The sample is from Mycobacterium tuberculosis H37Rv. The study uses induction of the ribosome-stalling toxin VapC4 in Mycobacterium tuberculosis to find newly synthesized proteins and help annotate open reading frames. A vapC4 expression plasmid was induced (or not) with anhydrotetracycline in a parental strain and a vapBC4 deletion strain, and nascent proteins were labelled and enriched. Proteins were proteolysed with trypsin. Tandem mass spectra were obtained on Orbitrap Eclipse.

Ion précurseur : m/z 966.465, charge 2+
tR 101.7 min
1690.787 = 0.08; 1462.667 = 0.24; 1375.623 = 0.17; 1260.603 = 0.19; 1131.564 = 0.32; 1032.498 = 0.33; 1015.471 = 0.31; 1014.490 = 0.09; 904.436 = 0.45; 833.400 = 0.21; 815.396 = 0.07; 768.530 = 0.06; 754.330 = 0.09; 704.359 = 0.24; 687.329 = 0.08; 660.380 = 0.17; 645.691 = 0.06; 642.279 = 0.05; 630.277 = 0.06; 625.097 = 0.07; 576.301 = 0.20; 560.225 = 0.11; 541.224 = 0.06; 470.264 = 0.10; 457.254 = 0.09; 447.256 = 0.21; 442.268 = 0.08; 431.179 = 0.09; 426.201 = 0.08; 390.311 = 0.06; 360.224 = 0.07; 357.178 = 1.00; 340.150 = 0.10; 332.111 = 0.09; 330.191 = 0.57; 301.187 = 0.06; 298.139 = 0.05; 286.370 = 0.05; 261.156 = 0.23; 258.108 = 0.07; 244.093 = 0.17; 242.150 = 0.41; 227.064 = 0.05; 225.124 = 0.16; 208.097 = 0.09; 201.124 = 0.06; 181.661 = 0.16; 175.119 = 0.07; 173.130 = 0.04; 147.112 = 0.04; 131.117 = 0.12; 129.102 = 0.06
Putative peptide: LQDLSDEVQAEQESVNK
Reliability: 0.99
Runners-up: none
Modified residues: none
Intensity explained: 73%
Bond coverage: 15 of 16
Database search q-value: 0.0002
Source protein: Peptidoglycan endopeptidase RipA (ripA, O53168)
Protein positions: 60-76
Order taken from the database: L1-Q2
Assignments: y1 = 147.11, y2 = 261.16, y3 = 360.22, y4 = 447.26, y5 = 576.30, y6 = 704.36, y7 = 833.40, y8 = 904.44, y9 = 1032.50, y10 = 1131.56, y11 = 1260.60, y12 = 1375.62, y13 = 1462.67, y15 = 1690.79, b2 = 242.15, b3 = 357.18, b4 = 470.26, y1-18 = 129.10, y6-17 = 687.33, y7-18 = 815.40, y9-18 = 1014.49, y9-17 = 1015.47, b2-17 = 225.12, b3-17 = 340.15, a4 = 442.27, internal LS-28 = 173.13, internal LS = 201.12, internal QD = 244.09, internal EQ = 258.11, internal SDE = 332.11, internal DLSD = 431.18